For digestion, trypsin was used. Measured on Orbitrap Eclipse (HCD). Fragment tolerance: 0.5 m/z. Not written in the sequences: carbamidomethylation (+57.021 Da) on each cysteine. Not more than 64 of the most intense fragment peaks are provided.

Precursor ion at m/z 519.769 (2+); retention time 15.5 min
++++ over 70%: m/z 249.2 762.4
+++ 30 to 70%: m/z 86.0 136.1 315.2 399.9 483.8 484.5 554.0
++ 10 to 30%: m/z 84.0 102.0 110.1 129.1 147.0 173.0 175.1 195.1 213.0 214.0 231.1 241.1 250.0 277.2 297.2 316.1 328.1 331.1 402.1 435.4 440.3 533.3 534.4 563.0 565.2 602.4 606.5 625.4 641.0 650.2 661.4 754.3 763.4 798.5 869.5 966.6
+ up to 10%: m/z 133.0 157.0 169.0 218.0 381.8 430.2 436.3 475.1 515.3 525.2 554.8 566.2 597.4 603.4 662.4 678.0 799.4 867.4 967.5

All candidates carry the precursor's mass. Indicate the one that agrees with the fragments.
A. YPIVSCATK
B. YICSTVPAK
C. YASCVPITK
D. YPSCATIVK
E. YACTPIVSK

Option B: YICSTVPAK. The b and y ions that match come to 2 for A, 9 for B, 2 for C, 2 for D and 1 for E.

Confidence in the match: 0.99
Peak identities: 86.0 = Imm-L/I | 129.1 = y1-H2O | 147.0 = y1 | 218.0 = y2 | 249.2 = a2 | 277.2 = b2 | 297.2 = y3-H2O | 315.2 = y3 | 381.8 = y7 2+ | 515.3 = y5 | 602.4 = y6 | 603.4 = y6 13C | 625.4 = b5 | 762.4 = y7 | 763.4 = y7 13C